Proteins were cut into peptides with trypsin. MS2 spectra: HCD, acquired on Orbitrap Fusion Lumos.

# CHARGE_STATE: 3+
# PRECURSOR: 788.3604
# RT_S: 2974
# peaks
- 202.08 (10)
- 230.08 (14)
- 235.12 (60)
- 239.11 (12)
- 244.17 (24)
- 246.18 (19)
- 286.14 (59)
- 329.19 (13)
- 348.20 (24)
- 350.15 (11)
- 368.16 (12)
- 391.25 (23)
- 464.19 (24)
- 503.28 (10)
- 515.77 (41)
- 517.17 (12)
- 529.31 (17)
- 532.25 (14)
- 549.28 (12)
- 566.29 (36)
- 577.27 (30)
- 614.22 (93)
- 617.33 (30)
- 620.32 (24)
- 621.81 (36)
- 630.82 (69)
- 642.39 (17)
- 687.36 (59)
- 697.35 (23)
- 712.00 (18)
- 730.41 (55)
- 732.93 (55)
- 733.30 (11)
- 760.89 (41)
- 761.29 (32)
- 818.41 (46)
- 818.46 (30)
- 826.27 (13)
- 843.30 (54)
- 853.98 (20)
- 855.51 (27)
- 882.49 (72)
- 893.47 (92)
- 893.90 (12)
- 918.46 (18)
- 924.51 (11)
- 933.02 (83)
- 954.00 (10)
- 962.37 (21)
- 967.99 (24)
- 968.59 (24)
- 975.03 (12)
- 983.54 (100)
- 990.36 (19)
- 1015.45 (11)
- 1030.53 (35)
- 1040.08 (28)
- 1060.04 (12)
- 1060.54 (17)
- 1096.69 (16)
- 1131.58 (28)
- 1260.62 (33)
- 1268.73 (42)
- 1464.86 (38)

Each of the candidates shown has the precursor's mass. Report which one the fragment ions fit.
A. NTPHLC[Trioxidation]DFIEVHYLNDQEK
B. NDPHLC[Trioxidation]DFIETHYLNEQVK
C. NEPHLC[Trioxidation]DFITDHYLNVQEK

Which one? B, NDPHLC[Trioxidation]DFIETHYLNEQVK. Ion matches (b and y): 0 for A, 20 for B and 6 for C.

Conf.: 90%
Identified fragments: 614.22 is int(PHLC[Trioxidation]D), 893.47 is y7, 630.82 is y10++, 235.12 is int(PH), 687.36 is y11++, 730.41 is y6, 843.30 is b7, 818.41 is y13++, 760.89 is y12++, 515.77 is y8++, 566.29 is y9++, 621.81 is y10-H2O++, 1030.53 is y8, 1260.62 is y10, 761.29 is int(PHLC[Trioxidation]DF), 577.27 is b5, 617.33 is y5, 1131.58 is y9, 348.20 is int(PHL), 464.19 is b4, 962.37 is a8, 246.18 is y2, 990.36 is b8, 712.00 is y17+++, 230.08 is b2, 826.27 is b7-NH3, 239.11 is int(TH), 517.17 is int(HLC[Trioxidation]D), 368.16 is int(ETH), 549.28 is a5, 893.90 is y14++, 350.15 is int(DPH), 202.08 is a2, 503.28 is y4